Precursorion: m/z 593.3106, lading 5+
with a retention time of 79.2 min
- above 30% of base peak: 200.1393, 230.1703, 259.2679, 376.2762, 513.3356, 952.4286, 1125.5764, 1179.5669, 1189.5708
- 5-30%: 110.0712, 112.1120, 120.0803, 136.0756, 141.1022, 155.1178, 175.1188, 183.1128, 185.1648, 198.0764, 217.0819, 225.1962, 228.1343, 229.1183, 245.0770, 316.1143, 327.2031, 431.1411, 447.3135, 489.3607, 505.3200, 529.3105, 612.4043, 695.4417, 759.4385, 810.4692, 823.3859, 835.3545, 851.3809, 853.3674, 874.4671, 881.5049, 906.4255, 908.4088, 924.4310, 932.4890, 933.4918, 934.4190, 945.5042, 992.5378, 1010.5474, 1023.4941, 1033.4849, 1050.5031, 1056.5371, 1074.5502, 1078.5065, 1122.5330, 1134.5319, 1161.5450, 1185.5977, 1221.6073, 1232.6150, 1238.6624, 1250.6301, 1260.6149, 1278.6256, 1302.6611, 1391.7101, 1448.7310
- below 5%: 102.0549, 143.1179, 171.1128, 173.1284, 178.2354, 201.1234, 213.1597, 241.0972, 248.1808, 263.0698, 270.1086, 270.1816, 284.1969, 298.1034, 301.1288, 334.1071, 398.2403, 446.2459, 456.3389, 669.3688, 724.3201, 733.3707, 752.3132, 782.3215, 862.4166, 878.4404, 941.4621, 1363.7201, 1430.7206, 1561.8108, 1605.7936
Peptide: NIVAYHEGGHTVIGLVLDEADM[+15.9949]VHK[+229.1629]
Match probability: 99%
Also possible: nothing close
Modifications: oxidation on M22 and a TMT 6/10/11-plex tag on K25
Chemical formula: C128[13C]4H209N34[15N]O40S
Calculated mass: 2961.5221 Da
Precursor error: -1.9 ppm
Intensity explained: 68%
Cleavages seen: 18 of 24
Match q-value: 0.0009
Species: Bacillus subtilis
Measured neutral mass: 2961.517 Da
Residues whose order the peaks leave open: N1-I2, Y5-H10
Peak annotations:
ion	m/z
y1 +K[+229.1629]	376.2762
y2 +H	513.3356
y3 +V	612.4043
y4 +M[+15.9949]	759.4385
y5 +D	874.4671
y6 +A	945.5042
y7 +E	1074.5502
y8 +D	1189.5708
y9 +L	1302.6611
b2 +NI	228.1343
b3 +V	327.2031
b4 +A	398.2403
b10	1078.5065
b11 +T	1179.5669
b12 +V	1278.6256
b13 +I	1391.7101
b14 +G	1448.7310
b15 +L	1561.8108
y4-CH4SO	695.4417
y5-CH4SO	810.4692
y6-CH4SO	881.5049
y7-CH4SO	1010.5474
y7-H2O	1056.5371
y8-CH4SO	1125.5764
y9-CH4SO	1238.6624
b9-NH3	924.4310
b11-H2O	1161.5450
b12-H2O	1260.6149
b14-H2O	1430.7206
a2	200.1393
a12	1250.6301
a13	1363.7201
VA-CO internal	143.1179
VA internal	171.1128
TV-CO internal	173.1284
TV-H2O internal	183.1128
IV-CO internal	185.1648
TV internal	201.1234
IV internal	213.1597
DE-CO internal	217.0819
LD internal	229.1183
DE internal	245.0770
DM[+15.9949] internal	263.0698
VIG internal	270.1816
IVA internal	284.1969
DEA-H2O internal	298.1034
YH internal	301.1288
DEA internal	316.1143
ADM[+15.9949] internal	334.1071
DEAD internal	431.1411
imm(E)	102.0549
imm(H)	110.0712
imm(Y)	136.0756
tag ion	230.1703

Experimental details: The sample under study is from Bacillus subtilis PY79. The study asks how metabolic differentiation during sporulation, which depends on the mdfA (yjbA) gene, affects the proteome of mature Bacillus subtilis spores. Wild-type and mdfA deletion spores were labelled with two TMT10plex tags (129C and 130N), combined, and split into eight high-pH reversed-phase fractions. Sample details: strain: PY79; material: mature spores; extract: high pH reversed-phase peptide fraction; fraction: 2. The peptides result from digestion with trypsin. Acquisition instrument: Orbitrap Fusion.